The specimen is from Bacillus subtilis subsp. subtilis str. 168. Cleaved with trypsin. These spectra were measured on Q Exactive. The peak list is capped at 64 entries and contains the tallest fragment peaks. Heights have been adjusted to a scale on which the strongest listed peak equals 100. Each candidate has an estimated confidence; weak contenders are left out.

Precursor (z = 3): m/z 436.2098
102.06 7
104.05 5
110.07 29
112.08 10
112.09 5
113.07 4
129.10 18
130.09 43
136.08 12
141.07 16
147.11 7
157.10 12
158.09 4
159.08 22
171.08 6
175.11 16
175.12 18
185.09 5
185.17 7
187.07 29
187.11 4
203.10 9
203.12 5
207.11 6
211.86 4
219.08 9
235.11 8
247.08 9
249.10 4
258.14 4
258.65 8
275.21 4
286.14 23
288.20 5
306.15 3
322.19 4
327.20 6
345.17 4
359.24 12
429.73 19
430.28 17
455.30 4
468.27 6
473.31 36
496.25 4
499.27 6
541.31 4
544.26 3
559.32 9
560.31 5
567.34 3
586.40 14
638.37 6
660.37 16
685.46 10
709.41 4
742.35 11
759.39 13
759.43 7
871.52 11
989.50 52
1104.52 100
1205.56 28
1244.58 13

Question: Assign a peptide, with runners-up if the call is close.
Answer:
- TTDMVNEGQRR (prob. 99%)

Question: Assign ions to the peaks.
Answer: y1 at 175.12 | y4 2+ at 258.65 | y6 at 759.39 | y7 2+ at 429.73 | y8 at 989.50 | y9 at 1104.52 | y10 at 1205.56 | b2 at 203.10 | y1-NH3 at 158.09 | y4-NH3 at 499.27 | y6-NH3 at 742.35 | y9-NH3 2+ at 544.26 | b2-H2O at 185.09 | a2 at 175.11 | E immonium at 102.06 | M immonium at 104.05 | R-NH3 immonium at 112.09

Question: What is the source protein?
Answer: 33 kDa chaperonin (hslO, P37565), residues 21 to 31.

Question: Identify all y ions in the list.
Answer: y1, y4, y6, y7, y8, y9 and y10.

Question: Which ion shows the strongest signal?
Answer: The peak at m/z 1104.52 comes from y9, that is, the last 9 residues (DMVNEGQRR), charge 1+.

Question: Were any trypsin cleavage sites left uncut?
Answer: 1 found, after R10.